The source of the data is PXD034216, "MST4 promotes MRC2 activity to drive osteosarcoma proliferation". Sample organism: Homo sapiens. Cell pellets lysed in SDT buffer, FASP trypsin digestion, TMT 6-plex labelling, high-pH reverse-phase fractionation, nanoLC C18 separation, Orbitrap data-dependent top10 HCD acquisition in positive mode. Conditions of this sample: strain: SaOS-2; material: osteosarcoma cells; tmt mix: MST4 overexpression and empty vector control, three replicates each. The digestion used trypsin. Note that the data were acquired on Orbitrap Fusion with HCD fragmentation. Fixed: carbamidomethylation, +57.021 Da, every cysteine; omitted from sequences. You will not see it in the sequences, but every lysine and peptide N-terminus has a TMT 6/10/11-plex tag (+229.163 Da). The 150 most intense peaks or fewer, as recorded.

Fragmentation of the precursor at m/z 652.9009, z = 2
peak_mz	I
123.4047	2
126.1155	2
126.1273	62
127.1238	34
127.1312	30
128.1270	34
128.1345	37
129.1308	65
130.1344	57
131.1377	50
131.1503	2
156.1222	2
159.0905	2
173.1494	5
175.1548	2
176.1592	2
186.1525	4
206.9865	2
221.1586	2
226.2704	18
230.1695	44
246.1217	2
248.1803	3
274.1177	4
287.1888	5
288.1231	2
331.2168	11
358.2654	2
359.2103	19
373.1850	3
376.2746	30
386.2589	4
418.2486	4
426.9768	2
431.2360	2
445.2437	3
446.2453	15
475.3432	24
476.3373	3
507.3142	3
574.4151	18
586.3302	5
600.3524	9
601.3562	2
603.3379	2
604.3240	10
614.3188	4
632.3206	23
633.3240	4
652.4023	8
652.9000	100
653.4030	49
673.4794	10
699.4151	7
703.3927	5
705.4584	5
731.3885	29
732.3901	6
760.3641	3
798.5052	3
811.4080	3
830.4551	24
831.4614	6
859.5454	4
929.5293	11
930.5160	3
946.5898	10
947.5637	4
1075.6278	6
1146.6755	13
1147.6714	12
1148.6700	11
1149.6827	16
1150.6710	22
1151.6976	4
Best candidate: ESWVVVK - secure
Monoisotopic mass: 1303.7906 Da; Explained intensity: 80%; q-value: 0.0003; Protein match: RUS family member 1 (RUSF1, Q96GQ5); Measured neutral mass: 1303.787 Da; Residues the ladder does not order: none
Assigned peaks:
y1 376.27
y2 475.34
y3 574.42
y4 673.48
y5 859.55
y6 946.59
b1 359.21
b2 446.25
b3 632.32
b4 731.39
b5 830.46
b6 929.53
y1-H2O 358.27
b3-H2O 614.32
a1 331.22
a2 418.25
a3 604.32
a4 703.39
precursor^2+ 652.90
int. SW-CO 246.12
int. SW 274.12
int. SWV 373.19
Imm-W 159.09
whole tag 230.17
reporter 126.12
reporter 126.13
reporter 127.12
reporter 127.13
reporter 128.13
reporter 128.13
reporter 129.13
reporter 130.13
reporter 131.14
reporter 131.15
b3 isotope 633.32
precursor^2+ isotope 653.40
b4 isotope 732.39
b5 isotope 831.46